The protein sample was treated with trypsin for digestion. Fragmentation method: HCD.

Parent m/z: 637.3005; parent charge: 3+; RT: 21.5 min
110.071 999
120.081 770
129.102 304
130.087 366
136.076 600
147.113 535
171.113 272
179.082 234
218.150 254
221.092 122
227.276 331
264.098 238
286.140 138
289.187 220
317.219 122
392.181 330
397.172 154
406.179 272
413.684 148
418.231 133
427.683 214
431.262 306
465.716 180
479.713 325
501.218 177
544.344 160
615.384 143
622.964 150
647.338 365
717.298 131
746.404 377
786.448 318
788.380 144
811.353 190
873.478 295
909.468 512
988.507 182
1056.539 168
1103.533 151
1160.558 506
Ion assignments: 147.113: y1 | 218.150: y2 | 289.187: y3 | 418.231: y4 | 647.338: y6 | 746.404: y7 | 909.468: y8 | 1056.539: y9 | 788.380: y14 2+ | 264.098: b2 | 717.298: b7 | 427.683: b8 2+ | 501.218: b9 2+ | 811.353: b14 2+ | 129.102: y1-H2O | 130.087: y1-NH3 | 179.082: a1 | 110.071: H immonium | 120.081: F immonium | 136.076: Y immonium
Top hit: (+43.01)-YGAHGTSHFYVTQEAAK, probability 85%
Modifications: carbamylation on the N-terminus
Precursor mass error: +2.2 ppm
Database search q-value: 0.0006
Measured neutral mass: 1908.880 Da
Residues whose order the peaks leave open: Y1-G2, H4-S7, T12-Q13